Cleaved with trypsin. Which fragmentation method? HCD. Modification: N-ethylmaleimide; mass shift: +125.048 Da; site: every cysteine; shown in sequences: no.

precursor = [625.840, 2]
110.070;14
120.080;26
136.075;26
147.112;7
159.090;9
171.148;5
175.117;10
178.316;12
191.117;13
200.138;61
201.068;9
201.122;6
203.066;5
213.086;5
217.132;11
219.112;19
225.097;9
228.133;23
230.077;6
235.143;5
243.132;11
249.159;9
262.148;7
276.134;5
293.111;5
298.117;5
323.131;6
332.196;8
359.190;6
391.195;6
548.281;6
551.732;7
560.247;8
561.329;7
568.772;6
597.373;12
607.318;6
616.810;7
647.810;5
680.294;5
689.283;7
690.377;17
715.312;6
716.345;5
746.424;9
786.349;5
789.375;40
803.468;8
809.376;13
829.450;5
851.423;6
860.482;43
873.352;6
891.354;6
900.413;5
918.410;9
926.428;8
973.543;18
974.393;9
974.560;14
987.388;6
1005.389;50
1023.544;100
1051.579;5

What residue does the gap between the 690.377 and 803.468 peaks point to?
Here the gap is 113.091, a match for leucine or isoleucine (L/I) with its residue mass of 113.084.

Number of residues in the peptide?
Peptide length = 11 residues.

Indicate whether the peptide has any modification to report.
No, none.

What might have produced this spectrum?
1. NIYGLEVTSVR (99%)

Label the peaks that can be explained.
136.075  immonium Y
175.117  y1
200.138  a2
228.133  b2
391.195  b3
561.329  y5
690.377  y6
803.468  y7
860.482  y8
1023.544  y9